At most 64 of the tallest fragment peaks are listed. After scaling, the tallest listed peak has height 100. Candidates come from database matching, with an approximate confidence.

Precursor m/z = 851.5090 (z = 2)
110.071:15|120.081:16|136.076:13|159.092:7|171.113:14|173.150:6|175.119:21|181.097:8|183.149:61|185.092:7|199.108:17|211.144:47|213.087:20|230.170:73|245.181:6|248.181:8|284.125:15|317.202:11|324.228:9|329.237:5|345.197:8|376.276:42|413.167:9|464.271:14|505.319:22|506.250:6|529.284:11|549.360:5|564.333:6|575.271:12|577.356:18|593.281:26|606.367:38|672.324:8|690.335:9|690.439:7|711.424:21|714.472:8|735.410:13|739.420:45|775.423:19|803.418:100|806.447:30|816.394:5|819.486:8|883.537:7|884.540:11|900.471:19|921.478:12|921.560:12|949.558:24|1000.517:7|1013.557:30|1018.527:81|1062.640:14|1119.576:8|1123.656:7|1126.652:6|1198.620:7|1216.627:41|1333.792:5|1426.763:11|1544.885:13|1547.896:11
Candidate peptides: {"[+229.1629]-SFLIEGPLINTIR": 0.90}
Monoisotopic mass: 1701.0028 Da
Matched intensity: 15%
Protein match: Pleckstrin homology domain-containing family N member 1 (PLEKHN1, Q494U1)
Protein's organism: Homo sapiens
Neutral mass: 1701.003 Da
Order taken from the database: G6-I12
Annotation: 120.081 Imm-F, 175.119 y1, 230.170 tag ion, 317.202 b1, 464.271 b2, 549.360 a3, 577.356 b3, 690.439 b4, 819.486 b5, 883.537 y8

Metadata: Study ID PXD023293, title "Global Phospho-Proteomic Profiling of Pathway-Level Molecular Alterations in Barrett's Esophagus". Sample: Homo sapiens. Experimental condition: material: esophageal biopsy; multiplexed: Barrett's esophagus, paired adjacent normal and non-Barrett's control biopsies. Proteins were cut into peptides with trypsin. The mass spectrometer was Q Exactive HF-X. These are deconvoluted peaks, so an ion of higher charge, the precursor included, can appear at its 1+ m/z.